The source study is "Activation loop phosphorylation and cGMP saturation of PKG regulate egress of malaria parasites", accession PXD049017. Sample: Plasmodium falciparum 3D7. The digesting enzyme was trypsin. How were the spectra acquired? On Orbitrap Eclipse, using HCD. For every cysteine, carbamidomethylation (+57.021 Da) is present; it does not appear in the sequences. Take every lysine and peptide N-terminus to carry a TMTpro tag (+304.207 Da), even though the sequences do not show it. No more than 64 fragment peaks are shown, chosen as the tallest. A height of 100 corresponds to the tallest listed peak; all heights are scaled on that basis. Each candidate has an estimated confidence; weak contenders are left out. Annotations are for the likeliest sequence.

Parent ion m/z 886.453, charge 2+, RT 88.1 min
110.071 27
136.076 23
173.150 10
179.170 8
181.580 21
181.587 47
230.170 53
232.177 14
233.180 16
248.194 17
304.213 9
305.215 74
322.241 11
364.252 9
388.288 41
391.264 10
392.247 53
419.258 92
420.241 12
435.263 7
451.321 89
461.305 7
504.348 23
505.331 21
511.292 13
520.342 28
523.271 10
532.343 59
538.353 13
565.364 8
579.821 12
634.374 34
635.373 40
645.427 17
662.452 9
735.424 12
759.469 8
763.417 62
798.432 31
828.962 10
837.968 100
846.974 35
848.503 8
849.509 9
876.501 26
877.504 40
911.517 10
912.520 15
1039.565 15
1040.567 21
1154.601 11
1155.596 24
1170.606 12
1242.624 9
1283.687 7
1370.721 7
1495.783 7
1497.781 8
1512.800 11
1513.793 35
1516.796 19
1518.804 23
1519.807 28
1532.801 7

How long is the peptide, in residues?
9 residues long.

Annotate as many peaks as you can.
y1 +K	451.32
b1 +S	392.25
b2 +I	505.33
b3 +E	634.37
b4 +E	763.42
b5 +I	876.50
b6 +Y	1039.57
b7 +D	1154.60
y2-H3PO4	520.34
y3-H3PO4	635.37
y4-H3PO4	798.43
y5-H3PO4	911.52
y6-H3PO4	1040.57
a1	364.25
a4	735.42
a5	848.50
imm. Y	136.08
whole tag	305.22

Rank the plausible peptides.
1. SIEEIYDS[Phospho]K (confidence 0.99)

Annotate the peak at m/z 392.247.
The m/z 392.247 peak is b1, meaning the first residue (S), charge 1+.

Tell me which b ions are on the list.
b1, b2, b3, b4, b5, b6 and b7.